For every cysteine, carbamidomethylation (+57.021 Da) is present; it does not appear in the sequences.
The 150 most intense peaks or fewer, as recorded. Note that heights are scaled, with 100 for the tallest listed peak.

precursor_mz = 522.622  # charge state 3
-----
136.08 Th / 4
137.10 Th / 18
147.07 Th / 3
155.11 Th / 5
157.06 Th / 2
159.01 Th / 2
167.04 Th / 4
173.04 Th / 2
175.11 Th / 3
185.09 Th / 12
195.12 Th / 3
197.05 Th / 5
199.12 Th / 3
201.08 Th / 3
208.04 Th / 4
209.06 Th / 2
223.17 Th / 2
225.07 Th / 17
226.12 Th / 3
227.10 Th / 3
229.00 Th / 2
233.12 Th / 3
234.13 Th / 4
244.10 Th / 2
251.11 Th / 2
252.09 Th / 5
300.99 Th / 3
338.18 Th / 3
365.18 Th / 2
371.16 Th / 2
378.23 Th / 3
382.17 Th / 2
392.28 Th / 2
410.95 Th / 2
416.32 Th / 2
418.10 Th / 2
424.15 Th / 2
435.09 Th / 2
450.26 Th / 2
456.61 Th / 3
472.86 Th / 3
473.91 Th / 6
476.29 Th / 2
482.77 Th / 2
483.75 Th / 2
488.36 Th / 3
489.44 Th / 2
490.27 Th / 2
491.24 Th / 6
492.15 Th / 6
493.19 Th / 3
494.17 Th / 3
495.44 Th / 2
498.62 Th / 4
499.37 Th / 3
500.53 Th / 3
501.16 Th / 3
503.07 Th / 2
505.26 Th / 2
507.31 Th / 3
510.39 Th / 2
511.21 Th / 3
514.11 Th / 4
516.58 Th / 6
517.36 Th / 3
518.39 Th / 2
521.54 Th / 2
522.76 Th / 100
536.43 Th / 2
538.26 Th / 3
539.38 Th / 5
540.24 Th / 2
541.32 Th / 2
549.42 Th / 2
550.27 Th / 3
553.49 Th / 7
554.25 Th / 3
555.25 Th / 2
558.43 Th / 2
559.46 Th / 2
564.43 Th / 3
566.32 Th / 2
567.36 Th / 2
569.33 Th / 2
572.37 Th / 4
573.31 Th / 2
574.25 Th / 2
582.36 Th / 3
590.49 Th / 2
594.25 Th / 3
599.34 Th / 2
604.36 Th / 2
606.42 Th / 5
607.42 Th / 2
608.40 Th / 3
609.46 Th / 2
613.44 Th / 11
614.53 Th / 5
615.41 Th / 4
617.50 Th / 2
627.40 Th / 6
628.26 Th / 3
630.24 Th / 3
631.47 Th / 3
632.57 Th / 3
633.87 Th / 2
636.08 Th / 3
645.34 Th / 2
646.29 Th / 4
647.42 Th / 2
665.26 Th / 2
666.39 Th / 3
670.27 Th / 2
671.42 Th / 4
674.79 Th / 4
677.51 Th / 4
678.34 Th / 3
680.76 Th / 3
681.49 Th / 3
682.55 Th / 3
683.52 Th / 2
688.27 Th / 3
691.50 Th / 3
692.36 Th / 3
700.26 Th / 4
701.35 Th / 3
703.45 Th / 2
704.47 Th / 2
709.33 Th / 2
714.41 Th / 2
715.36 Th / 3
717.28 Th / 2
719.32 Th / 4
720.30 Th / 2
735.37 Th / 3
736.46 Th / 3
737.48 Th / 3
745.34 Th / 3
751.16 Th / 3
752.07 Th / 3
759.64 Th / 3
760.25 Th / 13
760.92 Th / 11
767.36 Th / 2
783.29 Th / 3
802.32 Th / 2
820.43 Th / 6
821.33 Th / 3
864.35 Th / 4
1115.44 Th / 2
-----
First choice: SHIIDK[+8.0142]EEDIGK[+8.0142]R[+10.0083] (confidence 0.99)
Modifications: a heavy SILAC label on K6, a heavy SILAC label on K12 and a heavy SILAC label on R13; Elemental formula: C47[13C]18H110N12[15N]8O23; Theoretical neutral mass: 1564.8419 Da; Bonds covered: 10 of 12; From protein: Calcium-independent phospholipase A2-gamma (PNPLA8, Q9NP80); Location: 175-187; Taxon: Homo sapiens; Order not fixed by the main ion series: S1-H2, G11-K12
Assignments: 225.07 b2, 185.09 y1, 516.58 precursor-H2O+++, 491.24 y4, 606.42 y5, 864.35 y7, 671.42 y11++, 338.18 b3, 378.23 y3, 735.37 y6, 691.50 b12++, 607.42 y5 13C, 1115.44 y9, 558.43 y9++, 566.32 b5

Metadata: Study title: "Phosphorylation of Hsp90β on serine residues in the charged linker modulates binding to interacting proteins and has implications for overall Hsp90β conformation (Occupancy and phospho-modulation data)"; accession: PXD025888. organism=Homo sapiens. Acquisition instrument: Orbitrap Fusion. Expect fragment mass errors of up to 0.5 m/z.